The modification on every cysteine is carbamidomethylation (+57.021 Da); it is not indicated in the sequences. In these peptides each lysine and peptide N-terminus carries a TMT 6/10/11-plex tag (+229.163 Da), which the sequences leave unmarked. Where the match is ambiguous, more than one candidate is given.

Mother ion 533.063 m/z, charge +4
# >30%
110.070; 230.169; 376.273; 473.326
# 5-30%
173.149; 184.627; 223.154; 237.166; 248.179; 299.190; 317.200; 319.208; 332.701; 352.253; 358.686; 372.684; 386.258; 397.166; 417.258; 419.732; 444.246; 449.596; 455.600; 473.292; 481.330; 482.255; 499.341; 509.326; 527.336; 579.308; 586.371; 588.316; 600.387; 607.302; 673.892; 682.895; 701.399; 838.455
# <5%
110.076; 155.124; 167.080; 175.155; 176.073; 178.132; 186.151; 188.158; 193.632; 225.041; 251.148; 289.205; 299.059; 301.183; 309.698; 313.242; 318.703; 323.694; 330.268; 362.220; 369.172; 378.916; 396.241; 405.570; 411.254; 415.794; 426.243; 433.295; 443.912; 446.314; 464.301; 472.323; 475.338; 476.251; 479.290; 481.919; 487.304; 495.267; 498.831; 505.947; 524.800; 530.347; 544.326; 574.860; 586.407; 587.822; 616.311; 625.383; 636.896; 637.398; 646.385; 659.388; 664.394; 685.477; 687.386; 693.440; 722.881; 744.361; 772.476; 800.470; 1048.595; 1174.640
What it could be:
1. S[+79.9663]PLHIKDDVLPK (99%)
PTMs: phosphorylation on S1; Theoretical neutral mass: 2128.2266 Da; Matched intensity: 62%; Bonds covered: 10 of 11; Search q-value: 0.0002; Protein match: Telomere-associated protein RIF1 (RIF1, Q5UIP0); Taxon: Homo sapiens; Observed mass: 2128.223 Da
Labelled peaks: {"110.070": "imm. H", "223.154": "LH-28 internal", "230.169": "cleaved tag", "237.166": "y2^2", "251.148": "LH internal", "323.694": "b4-98^2", "369.172": "a1", "372.684": "b4^2", "376.273": "y1", "396.241": "b2-98", "397.166": "b1", "405.570": "b6^3", "443.912": "b7^3", "444.246": "b7^3 iso1", "473.292": "KD internal", "473.326": "y2", "482.255": "b8^3", "509.326": "b3-98", "579.308": "a3", "586.371": "IKD internal", "586.407": "y3", "588.316": "KDD internal", "607.302": "b3", "636.896": "y7^2", "637.398": "y7^2 iso1", "646.385": "b4-98", "673.892": "b8-98^2", "685.477": "y4", "687.386": "KDDV internal", "693.440": "y8^2", "701.399": "IKDD internal", "722.881": "b8^2", "744.361": "b4"}

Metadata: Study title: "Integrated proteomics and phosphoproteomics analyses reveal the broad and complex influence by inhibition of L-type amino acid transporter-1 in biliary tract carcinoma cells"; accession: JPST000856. Source species: Homo sapiens. The proteins were cleaved with trypsin. Run on Q Exactive.